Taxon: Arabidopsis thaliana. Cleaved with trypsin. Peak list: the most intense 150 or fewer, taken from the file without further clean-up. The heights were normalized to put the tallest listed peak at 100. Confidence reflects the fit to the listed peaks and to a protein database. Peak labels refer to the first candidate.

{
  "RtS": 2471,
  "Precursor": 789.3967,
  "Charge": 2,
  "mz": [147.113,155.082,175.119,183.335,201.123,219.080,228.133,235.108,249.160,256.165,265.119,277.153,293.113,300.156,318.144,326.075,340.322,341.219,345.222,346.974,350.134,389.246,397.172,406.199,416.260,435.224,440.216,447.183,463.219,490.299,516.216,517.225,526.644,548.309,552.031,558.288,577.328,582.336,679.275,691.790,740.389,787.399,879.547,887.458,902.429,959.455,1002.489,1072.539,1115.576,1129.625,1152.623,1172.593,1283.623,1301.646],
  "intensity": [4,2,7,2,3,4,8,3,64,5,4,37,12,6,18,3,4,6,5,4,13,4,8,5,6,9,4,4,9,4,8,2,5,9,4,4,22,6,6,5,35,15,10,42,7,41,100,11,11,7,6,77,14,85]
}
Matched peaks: 175.119 = y1+ +R | 389.246 = y3+ +IT | 490.299 = y4+ +T | 577.328 = y5+ +S | 740.389 = y6+ +Y | 887.458 = y7+ +F | 1002.489 = y8+ +D | 1115.576 = y9+ +I | 558.288 = y9++ | 1172.593 = y10+ +G | 1301.646 = y11+ +E | 277.153 = b2+ +LY | 406.199 = b3+ +E | 463.219 = b4+ +G | 435.224 = y7-H2O++ | 1283.623 = y11-H2O+ | 249.160 = a2+ | 265.119 = internal-YE-CO | 293.113 = internal-YE | 300.156 = internal-EGI | 350.134 = internal-YEG
Top candidate: LYEGIDFYSTITR
Chance of being right: 0.99
Close rivals: none in contention
Chemical formula: C73H108N16O23
Theoretical neutral mass: 1576.7773 Da
Mass error: +1.0 ppm
Explained intensity: 70%
Termini: one end was not made by the enzyme
Residues whose order the peaks leave open: L1-Y2, I11-T12